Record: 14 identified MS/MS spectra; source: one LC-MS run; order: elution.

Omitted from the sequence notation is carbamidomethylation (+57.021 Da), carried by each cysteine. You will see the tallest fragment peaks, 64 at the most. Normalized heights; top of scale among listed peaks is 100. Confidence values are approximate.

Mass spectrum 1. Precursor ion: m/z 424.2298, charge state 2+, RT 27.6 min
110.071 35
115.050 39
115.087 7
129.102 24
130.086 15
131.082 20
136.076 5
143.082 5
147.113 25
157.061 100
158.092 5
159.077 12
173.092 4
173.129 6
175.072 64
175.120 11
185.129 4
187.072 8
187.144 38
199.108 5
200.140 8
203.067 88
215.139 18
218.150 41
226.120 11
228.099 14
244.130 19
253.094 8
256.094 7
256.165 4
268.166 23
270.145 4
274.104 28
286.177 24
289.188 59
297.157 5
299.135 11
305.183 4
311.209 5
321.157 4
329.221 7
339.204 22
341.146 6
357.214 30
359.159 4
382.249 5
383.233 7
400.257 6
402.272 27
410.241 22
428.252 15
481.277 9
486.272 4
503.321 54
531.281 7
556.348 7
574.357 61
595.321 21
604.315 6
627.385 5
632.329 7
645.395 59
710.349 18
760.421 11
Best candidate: SDAATLAAK [0.99]
Ions assigned: 115.087 -> int AA-28, 129.102 -> y1-18, 130.086 -> y1-17, 143.082 -> int AA, 147.113 -> y1, 159.077 -> int DA-28, 173.092 -> int AT, 175.072 -> a2, 185.129 -> int LA, 187.072 -> int DA, 187.144 -> int TL-28, 200.140 -> y2-18, 203.067 -> b2, 215.139 -> int TL, 218.150 -> y2, 226.120 -> int AAT-18, 244.130 -> int AAT, 256.094 -> b3-18, 256.165 -> int LAA, 268.166 -> int ATL-18, 274.104 -> b3, 286.177 -> int ATL, 289.188 -> y3, 357.214 -> int AATL, 359.159 -> int DAAT, 402.272 -> y4, 503.321 -> y5, 556.348 -> y6-18, 574.357 -> y6, 627.385 -> y7-18, 645.395 -> y7, 760.421 -> y8

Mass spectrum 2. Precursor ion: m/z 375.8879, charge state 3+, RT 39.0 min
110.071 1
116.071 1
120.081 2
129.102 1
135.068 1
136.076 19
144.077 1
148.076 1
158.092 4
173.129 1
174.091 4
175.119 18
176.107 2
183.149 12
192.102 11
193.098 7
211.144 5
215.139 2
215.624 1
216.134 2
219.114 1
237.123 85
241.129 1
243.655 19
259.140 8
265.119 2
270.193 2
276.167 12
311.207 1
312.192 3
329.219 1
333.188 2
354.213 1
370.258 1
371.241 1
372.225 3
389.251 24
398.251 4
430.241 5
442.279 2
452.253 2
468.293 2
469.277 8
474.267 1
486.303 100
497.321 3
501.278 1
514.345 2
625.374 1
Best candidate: RLQVQAPSAR [0.90]
Ions assigned: 158.092 -> y1-17, 175.119 -> y1, 215.624 -> y4^2, 270.193 -> b2, 333.188 -> y3, 370.258 -> a3, 398.251 -> b3, 430.241 -> y4, 497.321 -> b4, 501.278 -> y5, 625.374 -> b5

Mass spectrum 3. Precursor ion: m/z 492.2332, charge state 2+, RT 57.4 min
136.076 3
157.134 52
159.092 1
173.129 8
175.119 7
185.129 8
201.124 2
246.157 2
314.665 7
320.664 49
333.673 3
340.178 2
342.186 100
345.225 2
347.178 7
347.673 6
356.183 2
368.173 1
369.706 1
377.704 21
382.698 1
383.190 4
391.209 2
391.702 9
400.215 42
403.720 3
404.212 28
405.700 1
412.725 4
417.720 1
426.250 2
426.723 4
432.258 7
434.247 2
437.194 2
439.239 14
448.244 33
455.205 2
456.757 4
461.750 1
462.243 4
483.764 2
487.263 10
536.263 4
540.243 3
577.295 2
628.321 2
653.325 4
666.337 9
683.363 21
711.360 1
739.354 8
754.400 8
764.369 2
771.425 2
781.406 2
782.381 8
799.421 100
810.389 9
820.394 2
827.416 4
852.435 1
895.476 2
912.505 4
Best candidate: YGWTDVSR [0.90]
Ions assigned: 136.076 -> immonium Y, 159.092 -> immonium W, 175.119 -> y1, 577.295 -> y5, 820.394 -> y7

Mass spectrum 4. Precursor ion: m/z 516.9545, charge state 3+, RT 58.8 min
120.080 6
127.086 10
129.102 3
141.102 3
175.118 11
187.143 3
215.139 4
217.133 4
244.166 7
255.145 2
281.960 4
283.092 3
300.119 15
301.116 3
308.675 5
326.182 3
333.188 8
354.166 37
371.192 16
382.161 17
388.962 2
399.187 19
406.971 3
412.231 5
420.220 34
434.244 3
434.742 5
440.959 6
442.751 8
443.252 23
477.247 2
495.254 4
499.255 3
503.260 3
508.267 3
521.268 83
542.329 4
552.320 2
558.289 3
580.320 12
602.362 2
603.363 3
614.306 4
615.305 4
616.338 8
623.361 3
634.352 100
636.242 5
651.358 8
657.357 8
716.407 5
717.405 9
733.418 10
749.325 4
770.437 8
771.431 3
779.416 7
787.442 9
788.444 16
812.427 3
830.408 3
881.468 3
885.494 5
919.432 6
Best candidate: RPGTPAAQLDGQLPK [0.90]
Ions assigned: 129.102 -> y1-18, 244.166 -> y2, 255.145 -> b5^2, 326.182 -> b7^2, 412.231 -> b4, 542.329 -> y5, 580.320 -> b6, 623.361 -> a7, 651.358 -> b7, 657.357 -> y6, 770.437 -> y7, 779.416 -> b8, 881.468 -> y8-17

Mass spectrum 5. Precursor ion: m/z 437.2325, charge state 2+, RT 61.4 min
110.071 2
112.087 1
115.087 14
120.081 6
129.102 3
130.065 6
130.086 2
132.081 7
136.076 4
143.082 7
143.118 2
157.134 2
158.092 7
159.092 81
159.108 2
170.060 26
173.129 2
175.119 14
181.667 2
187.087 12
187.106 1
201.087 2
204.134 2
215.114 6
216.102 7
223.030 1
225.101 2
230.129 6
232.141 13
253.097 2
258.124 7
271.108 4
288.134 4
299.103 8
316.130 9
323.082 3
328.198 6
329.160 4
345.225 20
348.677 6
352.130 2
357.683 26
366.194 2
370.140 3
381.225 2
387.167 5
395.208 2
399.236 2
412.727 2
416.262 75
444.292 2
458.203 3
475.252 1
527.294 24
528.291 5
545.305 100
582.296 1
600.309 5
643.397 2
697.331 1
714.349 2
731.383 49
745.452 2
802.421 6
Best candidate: AAWEALGR [0.99]
Ions assigned: 112.087 -> immonium R-17, 115.087 -> a2, 143.082 -> b2, 158.092 -> y1-17, 159.092 -> immonium W, 175.119 -> y1, 201.087 -> int EA, 215.114 -> y2-17, 230.129 -> int AW-28, 232.141 -> y2, 258.124 -> int AW, 288.134 -> int WE-28, 316.130 -> int WE, 328.198 -> y3-17, 329.160 -> b3, 345.225 -> y3, 357.683 -> y6-17^2, 366.194 -> y6^2, 387.167 -> int AWE, 399.236 -> y4-17, 416.262 -> y4, 458.203 -> b4, 527.294 -> y5-18, 545.305 -> y5, 731.383 -> y6, 802.421 -> y7

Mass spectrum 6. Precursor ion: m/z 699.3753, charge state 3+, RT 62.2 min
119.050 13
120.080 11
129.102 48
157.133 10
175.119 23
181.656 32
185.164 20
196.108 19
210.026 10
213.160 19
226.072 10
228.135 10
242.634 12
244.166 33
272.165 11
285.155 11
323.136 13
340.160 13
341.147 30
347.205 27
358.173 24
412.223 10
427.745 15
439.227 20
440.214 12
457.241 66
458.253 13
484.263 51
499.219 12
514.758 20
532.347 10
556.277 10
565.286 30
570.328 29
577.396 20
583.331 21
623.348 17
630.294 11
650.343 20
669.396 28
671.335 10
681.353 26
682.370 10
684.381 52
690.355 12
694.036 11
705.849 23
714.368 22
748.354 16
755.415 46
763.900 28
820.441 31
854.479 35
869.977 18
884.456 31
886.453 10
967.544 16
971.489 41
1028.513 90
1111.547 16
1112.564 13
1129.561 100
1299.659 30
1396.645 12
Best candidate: DNKVIVQGITGSEATVHTAR [0.99]
Ions assigned: 175.119 -> y1, 185.164 -> int VI-28, 213.160 -> int VI, 228.135 -> int VQ, 242.634 -> y4^2, 285.155 -> int VQG, 340.160 -> b3-18, 341.147 -> b3-17, 347.205 -> y3, 358.173 -> b3, 427.745 -> b8^2, 439.227 -> b4-18, 440.214 -> b4-17, 457.241 -> b4, 484.263 -> y4, 514.758 -> y10^2, 556.277 -> y11-18^2, 565.286 -> y11^2, 570.328 -> b5, 583.331 -> y5, 650.343 -> y13^2, 669.396 -> b6, 684.381 -> y6, 705.849 -> y14-17^2, 714.368 -> y14^2, 755.415 -> y7, 763.900 -> y15^2, 820.441 -> y16^2, 854.479 -> b8, 869.977 -> y17^2, 884.456 -> y8, 967.544 -> b9, 971.489 -> y9, 1028.513 -> y10, 1111.547 -> y11-18, 1129.561 -> y11, 1299.659 -> y13

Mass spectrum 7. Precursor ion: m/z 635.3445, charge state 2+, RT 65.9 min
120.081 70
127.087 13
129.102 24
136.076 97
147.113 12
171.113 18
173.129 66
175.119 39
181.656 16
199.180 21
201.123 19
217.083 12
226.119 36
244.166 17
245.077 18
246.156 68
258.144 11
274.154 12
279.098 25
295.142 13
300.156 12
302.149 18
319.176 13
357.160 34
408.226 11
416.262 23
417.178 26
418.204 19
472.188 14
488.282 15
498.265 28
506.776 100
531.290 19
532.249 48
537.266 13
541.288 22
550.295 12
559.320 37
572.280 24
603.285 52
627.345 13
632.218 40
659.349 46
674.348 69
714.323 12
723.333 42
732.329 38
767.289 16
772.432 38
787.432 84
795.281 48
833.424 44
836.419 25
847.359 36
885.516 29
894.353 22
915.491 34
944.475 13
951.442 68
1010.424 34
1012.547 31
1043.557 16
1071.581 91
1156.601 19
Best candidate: IGSPQIDAAIER [0.99]
Ions assigned: 171.113 -> b2, 175.119 -> y1, 258.144 -> b3, 300.156 -> int IDA, 488.282 -> y4, 498.265 -> y9-17^2, 506.776 -> y9^2, 541.288 -> y10-18^2, 550.295 -> y10^2, 559.320 -> y5, 674.348 -> y6, 787.432 -> y7, 836.419 -> b9-17, 915.491 -> y8, 1012.547 -> y9, 1156.601 -> y11
Likely co-fragmented peptide: CPVCDYVYDEANGDAR (3+, m/z 635.26): 246.156 -> y2, 357.160 -> b3, 418.204 -> y4, 532.249 -> y5, 603.285 -> y6, 632.218 -> b5, 732.329 -> y7, 795.281 -> b6, 847.359 -> y8, 894.353 -> b7, 1010.424 -> y9

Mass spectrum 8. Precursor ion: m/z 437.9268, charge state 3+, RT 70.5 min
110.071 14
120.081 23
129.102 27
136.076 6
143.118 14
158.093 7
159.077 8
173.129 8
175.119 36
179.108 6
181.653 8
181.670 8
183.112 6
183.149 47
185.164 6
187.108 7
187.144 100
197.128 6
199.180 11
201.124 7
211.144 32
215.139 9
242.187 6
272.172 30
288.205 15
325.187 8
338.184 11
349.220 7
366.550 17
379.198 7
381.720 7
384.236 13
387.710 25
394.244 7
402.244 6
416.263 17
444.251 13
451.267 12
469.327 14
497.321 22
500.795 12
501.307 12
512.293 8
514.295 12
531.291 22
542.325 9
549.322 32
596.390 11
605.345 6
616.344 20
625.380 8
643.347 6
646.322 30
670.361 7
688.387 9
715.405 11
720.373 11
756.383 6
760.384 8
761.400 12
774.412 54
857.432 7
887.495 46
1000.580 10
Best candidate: TLPLIKDDQLR [0.99]
Ions assigned: 158.093 -> y1-17, 175.119 -> y1, 183.149 -> int LP-28, 187.144 -> a2, 197.128 -> b2-18, 211.144 -> int LP, 215.139 -> b2, 242.187 -> int IK, 288.205 -> y2, 366.550 -> y9^3, 379.198 -> y6-17^2, 387.710 -> y6^2, 416.263 -> y3, 444.251 -> y7^2, 500.795 -> y8^2, 531.291 -> y4, 549.322 -> y9^2, 646.322 -> y5, 774.412 -> y6, 887.495 -> y7, 1000.580 -> y8

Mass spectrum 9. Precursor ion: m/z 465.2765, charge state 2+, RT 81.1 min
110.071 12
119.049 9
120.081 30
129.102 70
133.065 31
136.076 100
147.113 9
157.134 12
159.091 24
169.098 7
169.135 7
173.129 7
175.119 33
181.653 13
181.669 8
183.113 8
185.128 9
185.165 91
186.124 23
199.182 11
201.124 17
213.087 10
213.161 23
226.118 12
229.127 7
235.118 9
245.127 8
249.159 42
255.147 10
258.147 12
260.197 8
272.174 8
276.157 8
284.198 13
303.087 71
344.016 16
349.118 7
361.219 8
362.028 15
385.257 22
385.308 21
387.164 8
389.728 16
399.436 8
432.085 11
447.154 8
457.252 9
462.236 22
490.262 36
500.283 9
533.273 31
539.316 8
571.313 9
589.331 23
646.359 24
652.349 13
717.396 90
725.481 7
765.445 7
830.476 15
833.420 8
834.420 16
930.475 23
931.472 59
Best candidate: VLALAWEK [0.99]
Ions assigned: 129.102 -> y1-18, 147.113 -> y1, 159.091 -> immonium W, 185.165 -> a2, 213.161 -> b2, 258.147 -> y2-18, 276.157 -> y2, 284.198 -> b3, 462.236 -> y3, 533.273 -> y4, 646.359 -> y5, 717.396 -> y6, 830.476 -> y7
Likely co-fragmented peptide: YIGKPDFADLPR (3+, m/z 464.58): 175.119 -> y1, 272.174 -> y2, 385.257 -> y3, 500.283 -> y4, 833.420 -> y7, 930.475 -> y8

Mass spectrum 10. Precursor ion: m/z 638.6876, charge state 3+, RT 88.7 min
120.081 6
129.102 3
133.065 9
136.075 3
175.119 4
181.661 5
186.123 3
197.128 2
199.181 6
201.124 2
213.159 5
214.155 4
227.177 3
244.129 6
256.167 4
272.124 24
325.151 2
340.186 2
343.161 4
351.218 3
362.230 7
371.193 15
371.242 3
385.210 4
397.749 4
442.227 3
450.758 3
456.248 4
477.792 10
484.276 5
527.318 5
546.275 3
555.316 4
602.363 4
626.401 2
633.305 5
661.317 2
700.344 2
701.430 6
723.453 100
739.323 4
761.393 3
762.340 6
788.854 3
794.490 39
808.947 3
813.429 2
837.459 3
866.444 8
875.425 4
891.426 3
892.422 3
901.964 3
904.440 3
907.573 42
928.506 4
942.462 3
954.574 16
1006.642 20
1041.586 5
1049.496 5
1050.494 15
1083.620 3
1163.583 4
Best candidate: QIAFNSGLEPGVVAEKVR [0.90]
Ions assigned: 120.081 -> immonium F, 175.119 -> y1, 214.155 -> a2, 351.218 -> y6^2, 477.792 -> y9^2, 602.363 -> y5, 700.344 -> b7-18, 701.430 -> y6, 813.429 -> b8-18, 942.462 -> b9-18, 954.574 -> y9, 1083.620 -> y10
Likely co-fragmented peptide: DGVVLAPALAPVR (2+, m/z 639.38): 272.124 -> b3, 371.193 -> b4, 371.242 -> y3, 484.276 -> b5, 555.316 -> b6, 626.401 -> y6, 723.453 -> y7, 794.490 -> y8, 907.573 -> y9, 1006.642 -> y10

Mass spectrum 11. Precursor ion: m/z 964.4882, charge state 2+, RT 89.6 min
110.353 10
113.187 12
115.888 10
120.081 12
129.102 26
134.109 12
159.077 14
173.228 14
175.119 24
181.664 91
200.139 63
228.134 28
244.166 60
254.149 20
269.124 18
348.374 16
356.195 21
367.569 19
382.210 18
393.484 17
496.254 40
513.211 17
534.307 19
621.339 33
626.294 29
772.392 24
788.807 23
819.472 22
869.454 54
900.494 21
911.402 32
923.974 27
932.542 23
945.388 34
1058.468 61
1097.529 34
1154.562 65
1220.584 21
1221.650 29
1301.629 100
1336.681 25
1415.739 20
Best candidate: NIQGTIFGGGNPHYDIPK [0.90]
Ions assigned: 120.081 -> immonium F, 129.102 -> y1-18, 200.139 -> a2, 228.134 -> b2, 244.166 -> y2, 269.124 -> int GNP, 356.195 -> b3, 496.254 -> b5-18, 513.211 -> int PHYD, 626.294 -> int PHYDI, 772.392 -> y6, 869.454 -> y7, 1097.529 -> y10, 1154.562 -> y11, 1301.629 -> y12

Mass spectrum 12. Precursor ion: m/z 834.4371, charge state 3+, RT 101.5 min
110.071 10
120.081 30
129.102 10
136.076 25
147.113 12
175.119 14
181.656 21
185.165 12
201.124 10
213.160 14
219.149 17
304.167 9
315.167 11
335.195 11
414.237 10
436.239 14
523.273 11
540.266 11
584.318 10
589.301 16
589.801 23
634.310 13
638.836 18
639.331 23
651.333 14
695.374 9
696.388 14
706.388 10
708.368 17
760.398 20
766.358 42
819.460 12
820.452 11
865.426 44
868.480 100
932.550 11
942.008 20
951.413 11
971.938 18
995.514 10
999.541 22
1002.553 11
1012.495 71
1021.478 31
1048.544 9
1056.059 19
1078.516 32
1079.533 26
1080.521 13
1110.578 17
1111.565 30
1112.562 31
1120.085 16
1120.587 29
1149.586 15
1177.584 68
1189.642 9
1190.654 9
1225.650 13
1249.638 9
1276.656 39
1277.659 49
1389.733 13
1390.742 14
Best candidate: VYGANNFPASVLSAVGVDRPPSQR [0.90]
Ions assigned: 120.081 -> immonium F, 136.076 -> immonium Y, 175.119 -> y1, 315.167 -> int SAVG, 584.318 -> y5, 766.358 -> b7, 868.480 -> y17^2, 942.008 -> y18^2, 1021.478 -> b10, 1056.059 -> y20^2, 1111.565 -> y22-17^2, 1120.085 -> y22^2, 1120.587 -> y22^2 13C
Likely co-fragmented peptide: AAVSELHPDSAVVLVFVDQSTTSK (3+, m/z 834.10): 147.113 -> y1, 335.195 -> y3, 436.239 -> y4, 523.273 -> y5, 651.333 -> y6, 708.368 -> b7, 865.426 -> y8, 1012.495 -> y9, 1078.516 -> b11, 1177.584 -> b12, 1276.656 -> b13

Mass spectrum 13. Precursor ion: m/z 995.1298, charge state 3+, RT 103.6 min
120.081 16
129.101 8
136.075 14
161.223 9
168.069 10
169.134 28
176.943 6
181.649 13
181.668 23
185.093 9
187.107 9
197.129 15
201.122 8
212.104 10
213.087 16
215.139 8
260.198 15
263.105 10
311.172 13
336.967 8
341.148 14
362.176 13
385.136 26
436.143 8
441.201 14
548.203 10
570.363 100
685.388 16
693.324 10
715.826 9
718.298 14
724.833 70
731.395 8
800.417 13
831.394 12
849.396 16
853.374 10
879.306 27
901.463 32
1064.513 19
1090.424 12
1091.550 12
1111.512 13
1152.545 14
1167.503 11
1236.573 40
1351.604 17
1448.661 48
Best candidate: EEISAYGVFDVEPVPDGDYTDDPNVLK [0.90]
Ions assigned: 120.081 -> immonium F, 129.101 -> y1-18, 136.075 -> immonium Y, 169.134 -> int PV-28, 185.093 -> int PD-28, 197.129 -> int PV, 201.122 -> int IS, 212.104 -> int PN, 213.087 -> int PD, 260.198 -> y2, 263.105 -> int FD, 311.172 -> int PNV, 385.136 -> int PDGD, 441.201 -> b4-18, 548.203 -> int PDGDY, 570.363 -> y5, 685.388 -> y6, 715.826 -> y13-18^2, 724.833 -> y13^2, 800.417 -> y7, 831.394 -> b8-18, 849.396 -> b8, 901.463 -> y8, 1236.573 -> y11, 1351.604 -> y12, 1448.661 -> y13

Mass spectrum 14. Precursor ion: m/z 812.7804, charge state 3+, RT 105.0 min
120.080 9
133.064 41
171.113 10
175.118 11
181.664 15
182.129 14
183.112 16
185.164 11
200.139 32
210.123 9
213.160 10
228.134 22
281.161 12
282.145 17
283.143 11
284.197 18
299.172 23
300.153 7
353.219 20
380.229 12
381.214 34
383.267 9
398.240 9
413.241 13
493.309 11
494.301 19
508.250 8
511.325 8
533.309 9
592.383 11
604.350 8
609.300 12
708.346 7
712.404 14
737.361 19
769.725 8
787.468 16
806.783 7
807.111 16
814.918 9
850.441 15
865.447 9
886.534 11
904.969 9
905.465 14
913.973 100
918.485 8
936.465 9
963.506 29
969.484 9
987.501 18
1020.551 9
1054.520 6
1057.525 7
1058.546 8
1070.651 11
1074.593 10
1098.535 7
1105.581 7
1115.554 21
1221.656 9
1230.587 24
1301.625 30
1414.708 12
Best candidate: QVAVLVPTTLLADQHLQTFGER [0.99]
Ions assigned: 120.080 -> immonium F, 171.113 -> int VA, 175.118 -> y1, 185.164 -> int VL-28, 200.139 -> a2, 210.123 -> b2-18, 213.160 -> int VL, 228.134 -> b2, 281.161 -> b3-18, 282.145 -> b3-17, 284.197 -> int AVL, 299.172 -> b3, 300.153 -> int PTT, 380.229 -> b4-18, 381.214 -> b4-17, 383.267 -> int VAVL, 398.240 -> b4, 413.241 -> int PTTL, 493.309 -> b5-18, 494.301 -> b5-17, 508.250 -> y4, 511.325 -> b5, 592.383 -> b6-18, 609.300 -> y5, 737.361 -> y6, 806.783 -> precursor-18^3, 807.111 -> precursor-17^3, 814.918 -> y14^2, 850.441 -> y7, 865.447 -> y15^2, 904.969 -> y16-18^2, 905.465 -> y16-17^2, 913.973 -> y16^2, 963.506 -> y17^2, 969.484 -> y8-18, 987.501 -> y8, 1098.535 -> y9-17, 1115.554 -> y9, 1230.587 -> y10, 1301.625 -> y11, 1414.708 -> y12

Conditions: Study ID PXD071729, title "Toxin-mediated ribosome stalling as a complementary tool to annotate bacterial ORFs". The sample was prepared from Mycobacterium tuberculosis H37Rv. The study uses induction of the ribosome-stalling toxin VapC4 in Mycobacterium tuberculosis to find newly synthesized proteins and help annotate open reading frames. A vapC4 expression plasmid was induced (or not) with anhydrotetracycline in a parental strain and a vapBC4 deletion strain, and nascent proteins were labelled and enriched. The protease here was trypsin. Measurements were performed with Orbitrap Eclipse as the instrument.